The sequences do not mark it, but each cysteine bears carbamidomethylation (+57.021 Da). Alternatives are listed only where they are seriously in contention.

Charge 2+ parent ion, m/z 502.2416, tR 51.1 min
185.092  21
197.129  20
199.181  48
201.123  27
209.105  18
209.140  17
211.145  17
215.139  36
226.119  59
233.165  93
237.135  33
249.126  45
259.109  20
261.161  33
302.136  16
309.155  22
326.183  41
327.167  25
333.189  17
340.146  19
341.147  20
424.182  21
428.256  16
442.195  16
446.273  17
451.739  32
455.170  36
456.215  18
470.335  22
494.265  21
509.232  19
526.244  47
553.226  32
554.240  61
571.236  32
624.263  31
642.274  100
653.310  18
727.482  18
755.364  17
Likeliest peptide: DPQTEAIVM, probability 0.99
Molecular formula: C42H70N10O16S | Calculated mass: 1002.4692 Da | Intensity explained: 33% | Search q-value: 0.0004 | Measured neutral mass: 1002.469 Da | Cleavage: one end was not made by the enzyme | Order not shown by the fragments: D1-Q3, V8-M9
Fragment matches: a(2)+ = 185.092; y(2)+ = 249.126; internal TEA = 302.136; internal PQT-H2O = 309.155; internal PQT = 327.167; b(3)+ = 341.147; b(4)-H2O+ = 424.182; b(4)+ = 442.195; b(5)-H2O+ = 553.226; b(5)+ = 571.236; b(6)-H2O+ = 624.263; b(6)+ = 642.274; b(7)+ = 755.364

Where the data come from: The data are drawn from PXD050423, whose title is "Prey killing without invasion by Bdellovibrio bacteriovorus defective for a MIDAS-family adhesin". Conditions of this sample: organism: Escherichia coli prey with Bdellovibrio bacteriovorus predator; strain: B. bacteriovorus HD100 Δbd0875 on E. coli S17-1; material: empty bdelloplasts enriched by Percoll gradient; genotype: predator deletion of bd0875 (MIDAS adhesin). Digest: trypsin. Fragmentation was carried out by HCD, with Q Exactive as the instrument.